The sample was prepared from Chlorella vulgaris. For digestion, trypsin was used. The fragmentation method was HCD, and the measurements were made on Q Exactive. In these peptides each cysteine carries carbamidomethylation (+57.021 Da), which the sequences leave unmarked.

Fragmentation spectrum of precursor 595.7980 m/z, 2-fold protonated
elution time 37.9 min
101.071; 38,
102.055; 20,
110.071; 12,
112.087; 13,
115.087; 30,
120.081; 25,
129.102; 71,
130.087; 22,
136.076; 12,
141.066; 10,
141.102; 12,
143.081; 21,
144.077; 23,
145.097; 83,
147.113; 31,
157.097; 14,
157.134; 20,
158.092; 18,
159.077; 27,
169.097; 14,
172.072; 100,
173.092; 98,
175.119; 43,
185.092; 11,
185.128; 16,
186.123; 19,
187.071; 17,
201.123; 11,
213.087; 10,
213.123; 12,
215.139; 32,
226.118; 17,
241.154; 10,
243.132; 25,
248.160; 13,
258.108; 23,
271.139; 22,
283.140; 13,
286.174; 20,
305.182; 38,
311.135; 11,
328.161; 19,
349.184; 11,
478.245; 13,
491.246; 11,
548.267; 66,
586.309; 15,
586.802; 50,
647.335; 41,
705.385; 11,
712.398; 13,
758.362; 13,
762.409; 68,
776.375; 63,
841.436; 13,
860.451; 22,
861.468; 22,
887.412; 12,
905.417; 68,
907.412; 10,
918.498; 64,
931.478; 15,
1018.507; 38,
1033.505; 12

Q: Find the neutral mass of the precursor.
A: Result 1189.581 Da; calc: (m/z − 1.00728) × 2.

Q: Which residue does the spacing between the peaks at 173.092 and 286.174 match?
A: Gap of 113.082 observed, consistent with residue mass 113.084 for leucine or isoleucine (L/I).

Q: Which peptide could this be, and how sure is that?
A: TALEEVGGEGTK (99%)

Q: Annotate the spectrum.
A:
147.113 → y1
248.160 → y2
305.182 → y3
491.246 → y5
548.267 → y6
647.335 → y7
776.375 → y8
905.417 → y9
1018.507 → y10
173.092 → b2
286.174 → b3
129.102 → y1-H2O
130.087 → y1-NH3
758.362 → y8-H2O
887.412 → y9-H2O
145.097 → a2
102.055 → imm. E

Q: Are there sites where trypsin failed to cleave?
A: Missed cleavages: none.

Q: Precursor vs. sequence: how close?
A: The m/z should be 595.7986 in theory, so the error is -1.0 ppm.

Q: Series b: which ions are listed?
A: b2 and b3.